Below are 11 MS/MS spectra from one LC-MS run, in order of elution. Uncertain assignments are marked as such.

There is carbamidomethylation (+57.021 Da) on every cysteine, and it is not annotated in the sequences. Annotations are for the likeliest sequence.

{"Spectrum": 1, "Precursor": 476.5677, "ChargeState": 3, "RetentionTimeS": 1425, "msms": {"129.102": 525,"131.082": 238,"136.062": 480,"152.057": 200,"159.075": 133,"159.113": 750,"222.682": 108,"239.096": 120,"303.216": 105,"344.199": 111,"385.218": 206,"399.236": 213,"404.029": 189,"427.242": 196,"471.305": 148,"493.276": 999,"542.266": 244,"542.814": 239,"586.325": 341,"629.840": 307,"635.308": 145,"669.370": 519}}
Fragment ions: y1-H2O (129.102) | a2 (131.082) | b2 (159.075) | y2 (303.216) | y7-H3PO4++ (399.236) | y4 (471.305) | y9-H3PO4++ (493.276) | y9++ (542.266) | y10-H3PO4++ (542.814) | y11-H3PO4++ (586.325) | y12-H3PO4++ (629.840) | y11++ (635.308) | y6-H3PO4 (669.370)
Possible identities:
- ASSVSTKES[Phospho]PARK - 0.98
Precursor error: -0.3 ppm | Share of listed intensity explained: 64% | Backbone bonds with an ion: 4 of 12 | Order not fixed by the main ion series: A1-S2, S3-V4, S5-S9, P10-A11, R12-K13

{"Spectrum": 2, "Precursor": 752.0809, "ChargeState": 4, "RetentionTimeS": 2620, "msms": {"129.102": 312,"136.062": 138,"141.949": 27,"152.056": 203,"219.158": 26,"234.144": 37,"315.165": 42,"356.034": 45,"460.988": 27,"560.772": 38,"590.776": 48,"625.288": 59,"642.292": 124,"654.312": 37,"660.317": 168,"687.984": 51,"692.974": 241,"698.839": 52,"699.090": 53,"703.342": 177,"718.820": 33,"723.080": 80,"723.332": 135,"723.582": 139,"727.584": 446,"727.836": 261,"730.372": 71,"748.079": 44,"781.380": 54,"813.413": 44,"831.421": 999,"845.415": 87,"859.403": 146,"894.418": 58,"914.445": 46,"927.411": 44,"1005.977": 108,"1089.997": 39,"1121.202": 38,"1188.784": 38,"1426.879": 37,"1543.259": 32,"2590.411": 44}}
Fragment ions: y1-H2O (129.102) | y2 (234.144) | b3 (315.165) | b11-H3PO4++ (560.772) | y18+++ (642.292) | parent-H3PO4++++ (727.584) | parent-H3PO4++++ 13C (727.836) | b7 (730.372) | y9-H2O (813.413) | y9 (831.421) | y17-H3PO4++ (845.415) | y17++ (894.418) | y10-H3PO4 (914.445) | y20-H3PO4++ (1005.977)
Possible identities:
- KADTEGKS[Phospho]PSHSSSNRPFT[Phospho]PPTSTGGSK - 0.70
- KADTEGKS[Phospho]PSHSSS[Phospho]NRPFTPPTSTGGSK - 0.05
- KADTEGKS[Phospho]PSHSS[Phospho]SNRPFTPPTSTGGSK - 0.05
- KADTEGKS[Phospho]PSHS[Phospho]SSNRPFTPPTSTGGSK - 0.05

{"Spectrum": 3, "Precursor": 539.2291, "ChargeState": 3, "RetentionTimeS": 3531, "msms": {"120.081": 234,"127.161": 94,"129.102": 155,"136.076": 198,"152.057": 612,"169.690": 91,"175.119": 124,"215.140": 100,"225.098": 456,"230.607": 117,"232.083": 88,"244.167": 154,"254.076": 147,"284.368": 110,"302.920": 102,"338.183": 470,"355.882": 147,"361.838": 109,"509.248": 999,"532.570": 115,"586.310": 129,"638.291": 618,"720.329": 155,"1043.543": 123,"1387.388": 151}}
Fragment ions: immonium Y (136.076) | y1 (175.119) | b2 (225.098) | b3 (338.183) | y4 (509.248) | y5 (638.291)
Possible identities:
- SHLLS[Phospho]SSDAEGNYR - 0.40
- SHLLSSS[Phospho]DAEGNYR - 0.30
- SHLLSS[Phospho]SDAEGNYR - 0.20

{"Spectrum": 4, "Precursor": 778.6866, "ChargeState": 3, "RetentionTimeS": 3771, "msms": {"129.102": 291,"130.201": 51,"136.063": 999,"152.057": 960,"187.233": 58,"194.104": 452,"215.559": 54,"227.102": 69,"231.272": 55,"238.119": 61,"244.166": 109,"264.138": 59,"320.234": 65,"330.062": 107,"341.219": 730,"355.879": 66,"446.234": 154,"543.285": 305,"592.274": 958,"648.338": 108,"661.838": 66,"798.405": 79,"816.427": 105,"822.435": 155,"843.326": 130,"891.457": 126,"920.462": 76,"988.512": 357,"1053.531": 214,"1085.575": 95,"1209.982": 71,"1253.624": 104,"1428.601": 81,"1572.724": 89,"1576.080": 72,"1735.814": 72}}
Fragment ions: y1-H2O (129.102) | int(PE) (227.102) | y2 (244.166) | y3 (341.219) | y9-H3PO4++ (446.234) | y11-H3PO4++ (543.285) | y11++ (592.274) | b6 (648.338) | b8 (816.427) | y8 (822.435) | y9-H3PO4 (891.457) | y10-H3PO4 (988.512) | b11-H3PO4 (1053.531)
Possible identities:
- YSKPTAPAPS[Phospho]APPS[Phospho]PSAPEPPK - 0.85
Precursor error: -0.1 ppm | Share of listed intensity explained: 48% | Backbone bonds with an ion: 6 of 21 | Order not fixed by the main ion series: Y1-A6, P7-A8, P9-A11, P12-S14, P15-E19, P21-K22

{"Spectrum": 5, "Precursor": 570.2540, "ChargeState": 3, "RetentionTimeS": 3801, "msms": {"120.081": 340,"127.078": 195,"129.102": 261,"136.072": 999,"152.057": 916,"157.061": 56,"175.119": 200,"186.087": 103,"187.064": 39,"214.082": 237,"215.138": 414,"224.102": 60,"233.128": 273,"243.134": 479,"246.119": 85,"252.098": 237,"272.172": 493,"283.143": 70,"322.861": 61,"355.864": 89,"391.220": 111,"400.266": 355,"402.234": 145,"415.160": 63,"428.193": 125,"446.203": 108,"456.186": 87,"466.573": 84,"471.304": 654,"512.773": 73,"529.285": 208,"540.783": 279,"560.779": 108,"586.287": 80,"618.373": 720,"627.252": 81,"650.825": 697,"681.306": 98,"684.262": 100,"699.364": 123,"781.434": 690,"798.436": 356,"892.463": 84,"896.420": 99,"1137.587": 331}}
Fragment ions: immonium F (120.081) | b2-H3PO4 (157.061) | y1 (175.119) | int(GQ) (186.087) | b3-H3PO4 (214.082) | y2 (272.172) | y6++ (391.220) | y3 (400.266) | y13+++ (466.573) | y4 (471.304) | y10++ (540.783) | y11-NH3++ (560.779) | y5 (618.373) | y12++ (650.825) | y6 (781.434) | y7-NH3 (892.463) | y11 (1137.587)
Possible identities:
- SS[Phospho]GPYGGGGQYFAKPR - 0.50
- S[Phospho]SGPYGGGGQYFAKPR - 0.45

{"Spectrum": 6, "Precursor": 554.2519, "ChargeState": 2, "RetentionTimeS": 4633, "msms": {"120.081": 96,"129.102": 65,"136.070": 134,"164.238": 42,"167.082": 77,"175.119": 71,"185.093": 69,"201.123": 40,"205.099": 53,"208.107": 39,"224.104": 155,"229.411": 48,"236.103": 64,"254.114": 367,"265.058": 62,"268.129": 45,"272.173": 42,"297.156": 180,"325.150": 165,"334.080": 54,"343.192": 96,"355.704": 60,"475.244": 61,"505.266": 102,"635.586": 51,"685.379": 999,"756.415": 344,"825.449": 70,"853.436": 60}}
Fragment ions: b2-H3PO4 (167.082) | y1 (175.119) | int(PS) (185.093) | b3-H3PO4 (254.114) | b2 (265.058) | b4-H3PO4 (325.150) | b3-H2O (334.080) | y5++ (343.192) | y3 (475.244) | parent-H3PO4++ (505.266) | y5 (685.379) | y6 (756.415)
Possible identities:
- S[Phospho]PSAPINWR - 0.75
- SPS[Phospho]APINWR - 0.20

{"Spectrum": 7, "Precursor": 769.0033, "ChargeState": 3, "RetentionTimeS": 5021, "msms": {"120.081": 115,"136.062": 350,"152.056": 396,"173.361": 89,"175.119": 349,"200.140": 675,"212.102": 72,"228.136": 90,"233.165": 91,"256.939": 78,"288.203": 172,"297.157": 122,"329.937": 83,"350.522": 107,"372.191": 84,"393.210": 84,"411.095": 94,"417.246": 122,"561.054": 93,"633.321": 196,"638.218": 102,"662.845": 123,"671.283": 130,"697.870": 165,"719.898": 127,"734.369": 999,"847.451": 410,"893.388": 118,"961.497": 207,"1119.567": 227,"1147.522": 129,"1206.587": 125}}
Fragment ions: y1 (175.119) | a2 (200.140) | b2 (228.136) | y2 (288.203) | b3-H3PO4 (297.157) | y3 (417.246) | y5 (633.321) | b5 (638.218) | b6-H3PO4 (671.283) | y6 (734.369) | y7 (847.451) | y8 (961.497) | y10 (1119.567) | y11 (1206.587)
Possible identities:
- NIS[Phospho]QDMTQTSGTNLTSEELR - 0.98
Precursor error: -2.6 ppm | Share of listed intensity explained: 62% | Backbone bonds with an ion: 11 of 19 | Order not fixed by the main ion series: N1-I2, S3-D5, M6-T9, G11-T12, S16-E17

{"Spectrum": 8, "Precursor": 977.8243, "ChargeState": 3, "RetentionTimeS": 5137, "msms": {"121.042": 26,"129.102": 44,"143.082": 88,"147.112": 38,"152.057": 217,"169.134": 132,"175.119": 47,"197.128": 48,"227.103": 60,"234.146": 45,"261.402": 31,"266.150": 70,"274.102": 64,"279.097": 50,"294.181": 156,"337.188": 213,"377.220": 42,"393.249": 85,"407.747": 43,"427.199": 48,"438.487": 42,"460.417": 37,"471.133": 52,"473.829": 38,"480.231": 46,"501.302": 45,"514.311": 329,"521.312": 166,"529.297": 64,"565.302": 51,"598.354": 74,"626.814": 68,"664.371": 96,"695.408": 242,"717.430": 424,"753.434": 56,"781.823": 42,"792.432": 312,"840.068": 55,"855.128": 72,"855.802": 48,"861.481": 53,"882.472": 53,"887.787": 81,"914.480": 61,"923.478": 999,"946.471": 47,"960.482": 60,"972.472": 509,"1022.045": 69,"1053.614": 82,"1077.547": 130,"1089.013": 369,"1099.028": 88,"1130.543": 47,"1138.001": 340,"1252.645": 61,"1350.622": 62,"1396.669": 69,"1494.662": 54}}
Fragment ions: b2 (143.082) | int(PV-CO) (169.134) | y1 (175.119) | int(PV) (197.128) | int(EP) (227.103) | int(PPA) (266.150) | int(PPV) (294.181) | int(PPAA) (337.188) | y8-H3PO4++ (377.220) | int(PPVV) (393.249) | y5 (514.311) | int(PPVVQ) (521.312) | b6 (565.302) | y13-H3PO4++ (626.814) | b7 (664.371) | y8-H3PO4 (753.434) | b8 (792.432) | y9-H3PO4 (882.472) | y20-H3PO4++ (923.478) | y20++ (972.472) | y13-H3PO4 (1252.645) | y13 (1350.622) | y15-H3PO4 (1396.669) | y15 (1494.662)
Possible identities:
- AAEPPVVQPVPPAALSGPSGEEGLS[Phospho]PGGKR - 0.90
Precursor error: -1.0 ppm | Share of listed intensity explained: 54% | Backbone bonds with an ion: 9 of 29 | Order not fixed by the main ion series: E3-V6, P9-V10, P11-L15, S16-G17, P18-S25, P26-K29

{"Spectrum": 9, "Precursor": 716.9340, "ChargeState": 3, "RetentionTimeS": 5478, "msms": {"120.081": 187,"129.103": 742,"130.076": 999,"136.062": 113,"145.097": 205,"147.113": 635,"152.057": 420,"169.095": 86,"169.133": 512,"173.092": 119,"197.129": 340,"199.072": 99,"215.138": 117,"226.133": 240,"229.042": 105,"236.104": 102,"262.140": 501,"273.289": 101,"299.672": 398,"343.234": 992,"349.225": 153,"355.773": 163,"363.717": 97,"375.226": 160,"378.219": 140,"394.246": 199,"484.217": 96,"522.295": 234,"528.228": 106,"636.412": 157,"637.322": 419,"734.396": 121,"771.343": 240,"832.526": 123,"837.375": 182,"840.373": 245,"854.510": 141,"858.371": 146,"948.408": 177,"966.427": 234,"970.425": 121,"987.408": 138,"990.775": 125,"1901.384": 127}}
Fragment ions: immonium F (120.081) | y1-H2O (129.103) | a2 (145.097) | y1 (147.113) | b2 (173.092) | y2 (262.140) | y3 (375.226) | b5 (484.217) | y4 (522.295) | y5 (637.322) | b8-H3PO4 (771.343) | b9-H3PO4 (858.371) | y8-H3PO4 (966.427)
Possible identities:
- ATSSHFS[Phospho]ASEES[Phospho]MDFLDK - 0.75
- ATSSHFSAS[Phospho]EES[Phospho]MDFLDK - 0.10
- ATS[Phospho]SHFSASEES[Phospho]MDFLDK - 0.05

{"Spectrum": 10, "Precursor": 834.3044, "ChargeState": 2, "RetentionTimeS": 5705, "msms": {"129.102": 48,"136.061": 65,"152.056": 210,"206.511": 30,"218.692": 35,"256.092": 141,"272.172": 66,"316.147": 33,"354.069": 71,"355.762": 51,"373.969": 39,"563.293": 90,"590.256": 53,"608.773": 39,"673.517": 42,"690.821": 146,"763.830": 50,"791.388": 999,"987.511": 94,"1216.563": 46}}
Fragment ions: b3-H3PO4 (256.092) | y2 (272.172) | b3 (354.069) | y5 (563.293) | y7 (791.388) | y9 (987.511) | y11-H3PO4 (1216.563)
Possible identities:
- S[Phospho]GECS[Phospho]PVPMGSFPR - 0.90
Precursor error: +1.2 ppm | Share of listed intensity explained: 64% | Backbone bonds with an ion: 5 of 13 | Order not fixed by the main ion series: S1-E3, C4-S5, P6-V7, P8-M9, G10-F12, P13-R14

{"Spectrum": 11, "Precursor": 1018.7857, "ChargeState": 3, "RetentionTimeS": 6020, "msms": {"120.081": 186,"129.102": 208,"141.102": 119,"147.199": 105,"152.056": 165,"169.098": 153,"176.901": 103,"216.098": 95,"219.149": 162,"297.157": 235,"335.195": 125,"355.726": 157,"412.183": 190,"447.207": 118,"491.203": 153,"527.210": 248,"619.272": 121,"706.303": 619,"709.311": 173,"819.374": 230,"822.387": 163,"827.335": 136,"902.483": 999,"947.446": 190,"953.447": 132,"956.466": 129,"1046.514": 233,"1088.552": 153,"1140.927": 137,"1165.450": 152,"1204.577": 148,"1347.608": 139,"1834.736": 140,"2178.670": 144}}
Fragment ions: immonium F (120.081) | y1-H2O (129.102) | a2 (219.149) | int(PAQ) (297.157) | int(PAEN) (412.183) | int(PAEND) (527.210) | y5 (619.272) | y6 (706.303) | y15++ (822.387) | y8 (947.446) | y9 (1046.514) | y12 (1347.608)
Possible identities:
- FVPAENDS[Phospho]ILMNPAQDGEVQLSQNDDK - 0.90
Precursor error: +0.9 ppm | Share of listed intensity explained: 40% | Backbone bonds with an ion: 6 of 26 | Order not fixed by the main ion series: F1-N12, P13-Q15, D16-E18, Q20-L21, Q23-K27

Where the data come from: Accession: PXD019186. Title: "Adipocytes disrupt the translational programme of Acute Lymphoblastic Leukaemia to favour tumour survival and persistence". The sample under study is from Homo sapiens. The study asks how bone marrow adipocytes change the signalling of acute lymphoblastic leukaemia cells. Nalm-6 cells were co-cultured with 3T3-L1 adipocytes or pre-adipocytes for 24 or 72 h, then profiled by label-free phosphoproteomics. There were two biological replicates per condition, each injected twice. Sample conditions: strain: Nalm-6; material: leukaemia cells isolated from co-culture; health: acute lymphoblastic leukaemia; medium: RPMI 1640 with 10% FBS; extract: phosphopeptides (TiO2 enrichment). Proteolytic enzyme: trypsin. MS instrument: Q Exactive.